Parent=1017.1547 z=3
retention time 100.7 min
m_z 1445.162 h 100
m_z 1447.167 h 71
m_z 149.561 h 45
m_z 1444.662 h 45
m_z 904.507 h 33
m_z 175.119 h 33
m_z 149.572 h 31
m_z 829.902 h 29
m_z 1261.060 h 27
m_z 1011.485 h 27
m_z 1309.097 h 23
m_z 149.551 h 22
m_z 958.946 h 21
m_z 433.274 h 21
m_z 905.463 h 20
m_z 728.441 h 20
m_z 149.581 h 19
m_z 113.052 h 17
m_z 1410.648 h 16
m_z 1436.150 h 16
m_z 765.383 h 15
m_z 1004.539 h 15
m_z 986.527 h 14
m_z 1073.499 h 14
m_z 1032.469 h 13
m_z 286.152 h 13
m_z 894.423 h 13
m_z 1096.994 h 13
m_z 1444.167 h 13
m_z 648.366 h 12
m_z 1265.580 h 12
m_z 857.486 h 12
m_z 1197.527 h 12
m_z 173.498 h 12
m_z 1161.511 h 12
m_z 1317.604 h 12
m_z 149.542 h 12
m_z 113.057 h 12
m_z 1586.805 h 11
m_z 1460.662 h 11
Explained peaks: 175.119 = y1; 829.902 = y13++; 1261.060 = b18++; 1011.485 = precursor-NH3+++; 1309.097 = y21++; 958.946 = y15++; 433.274 = b1; 905.463 = b5; 728.441 = y6; 765.383 = y12++; 1004.539 = b6; 986.527 = y8; 1032.469 = b14++; 286.152 = y2-NH3; 894.423 = y14++; 1096.994 = b15++; 648.366 = b3; 1265.580 = y20++; 857.486 = y7; 1161.511 = b16++; 1317.604 = b19++
ID: (tmtpro)-QSQQEVEEEEREEEEEAQIIQR
Chance of being right: 99%
Molecular formula: C118[13C]7H202N34[15N]2O52
Explained intensity: 42%
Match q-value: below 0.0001
Protein: Something about silencing protein 10 (Utp3, Q9JI13)

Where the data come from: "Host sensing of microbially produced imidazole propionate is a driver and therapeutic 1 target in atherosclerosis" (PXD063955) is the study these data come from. The sample was prepared from Mus musculus. Proteins were subjected to digestion with trypsin. Instrument: Orbitrap Fusion, HCD.